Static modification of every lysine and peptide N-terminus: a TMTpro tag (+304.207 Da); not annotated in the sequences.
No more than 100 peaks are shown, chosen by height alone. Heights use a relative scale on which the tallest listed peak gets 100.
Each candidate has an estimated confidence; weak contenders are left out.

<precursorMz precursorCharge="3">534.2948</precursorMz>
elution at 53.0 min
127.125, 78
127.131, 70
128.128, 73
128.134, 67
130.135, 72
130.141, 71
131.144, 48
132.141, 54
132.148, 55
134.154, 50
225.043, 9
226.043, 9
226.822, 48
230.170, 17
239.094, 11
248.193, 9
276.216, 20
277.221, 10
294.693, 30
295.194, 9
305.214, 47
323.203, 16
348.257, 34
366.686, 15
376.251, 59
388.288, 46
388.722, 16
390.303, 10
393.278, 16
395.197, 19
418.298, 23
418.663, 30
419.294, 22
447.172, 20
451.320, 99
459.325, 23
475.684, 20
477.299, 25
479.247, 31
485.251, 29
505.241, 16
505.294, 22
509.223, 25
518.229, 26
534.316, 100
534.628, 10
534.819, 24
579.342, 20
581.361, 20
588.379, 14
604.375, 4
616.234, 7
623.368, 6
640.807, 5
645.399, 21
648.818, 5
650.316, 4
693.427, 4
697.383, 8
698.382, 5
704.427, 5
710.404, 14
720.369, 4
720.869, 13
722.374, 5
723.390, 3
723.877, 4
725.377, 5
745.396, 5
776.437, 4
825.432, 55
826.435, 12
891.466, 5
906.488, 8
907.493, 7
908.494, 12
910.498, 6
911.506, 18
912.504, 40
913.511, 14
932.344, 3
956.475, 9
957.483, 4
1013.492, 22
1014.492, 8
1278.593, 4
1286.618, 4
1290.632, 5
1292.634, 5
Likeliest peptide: LYEDMGHK [near certain]
Formula: C59[13C]14H115N13[15N]4O20S
Calculated monoisotopic mass: 1599.8576 Da
Mass error: +3.1 ppm
Intensity explained: 53%
Backbone bonds with an ion: 7 of 7
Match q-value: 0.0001
Observed mass: 1599.863 Da
Order not shown by the fragments: none
Ion assignments:
tag reporter: 127.125
tag reporter: 127.131
tag reporter: 128.128
tag reporter: 128.134
tag reporter: 130.135
tag reporter: 130.141
tag reporter: 131.144
tag reporter: 132.141
tag reporter: 132.148
tag reporter: 134.154
y2++: 294.693
y2++ iso1: 295.194
intact tag: 305.214
y3++: 323.203
y4++: 388.722
a1: 390.303
y7+++: 395.197
b1: 418.298
y1: 451.320
b2: 581.361
y2: 588.379
y3: 645.399
b3: 710.404
y4: 776.437
b4: 825.432
b4 iso1: 826.435
y5: 891.466
b5: 956.475
b5 iso1: 957.483
b6: 1013.492
b6 iso1: 1014.492

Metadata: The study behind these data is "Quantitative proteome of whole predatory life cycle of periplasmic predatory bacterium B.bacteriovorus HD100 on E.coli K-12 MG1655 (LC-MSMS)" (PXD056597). The sample originates from Bdellovibrio bacteriovorus HD100. Sample details: strain: HD100 and K-12 MG1655; material: cell pellet; genotype: wild type; medium: Ca/HEPES buffer. The enzyme used for digestion was trypsin. For these measurements the instrument was Orbitrap Fusion Lumos.